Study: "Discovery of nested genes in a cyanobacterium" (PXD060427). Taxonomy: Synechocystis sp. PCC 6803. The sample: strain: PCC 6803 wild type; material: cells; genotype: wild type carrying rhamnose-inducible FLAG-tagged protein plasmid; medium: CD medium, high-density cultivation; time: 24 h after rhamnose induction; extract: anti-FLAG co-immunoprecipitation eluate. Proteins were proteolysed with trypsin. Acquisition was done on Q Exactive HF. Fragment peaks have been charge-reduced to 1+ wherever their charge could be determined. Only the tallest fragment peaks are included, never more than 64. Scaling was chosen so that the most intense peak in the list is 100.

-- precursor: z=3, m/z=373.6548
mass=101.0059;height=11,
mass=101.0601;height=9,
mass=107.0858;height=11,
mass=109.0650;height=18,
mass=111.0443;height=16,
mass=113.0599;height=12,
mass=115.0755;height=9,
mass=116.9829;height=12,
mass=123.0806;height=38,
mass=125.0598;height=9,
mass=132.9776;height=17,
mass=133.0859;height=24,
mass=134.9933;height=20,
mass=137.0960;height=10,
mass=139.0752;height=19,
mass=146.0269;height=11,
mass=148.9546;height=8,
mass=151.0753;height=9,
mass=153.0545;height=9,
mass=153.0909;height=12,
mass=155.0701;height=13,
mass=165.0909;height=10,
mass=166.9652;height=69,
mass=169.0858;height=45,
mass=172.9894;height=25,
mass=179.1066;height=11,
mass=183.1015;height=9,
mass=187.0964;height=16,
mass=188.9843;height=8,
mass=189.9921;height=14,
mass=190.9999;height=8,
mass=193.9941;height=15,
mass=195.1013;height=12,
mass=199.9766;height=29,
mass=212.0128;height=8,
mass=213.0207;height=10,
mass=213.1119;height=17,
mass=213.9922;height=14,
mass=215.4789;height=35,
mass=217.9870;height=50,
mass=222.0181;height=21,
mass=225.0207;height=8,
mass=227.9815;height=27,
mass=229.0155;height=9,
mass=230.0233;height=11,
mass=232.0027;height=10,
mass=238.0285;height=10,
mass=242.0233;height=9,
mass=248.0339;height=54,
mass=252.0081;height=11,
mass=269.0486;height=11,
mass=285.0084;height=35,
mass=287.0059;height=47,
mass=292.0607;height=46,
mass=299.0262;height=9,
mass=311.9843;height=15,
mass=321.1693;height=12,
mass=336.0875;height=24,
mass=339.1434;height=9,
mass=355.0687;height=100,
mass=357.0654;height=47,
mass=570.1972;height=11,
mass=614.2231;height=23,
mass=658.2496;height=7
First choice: unassigned
Measured neutral mass: 1117.943 Da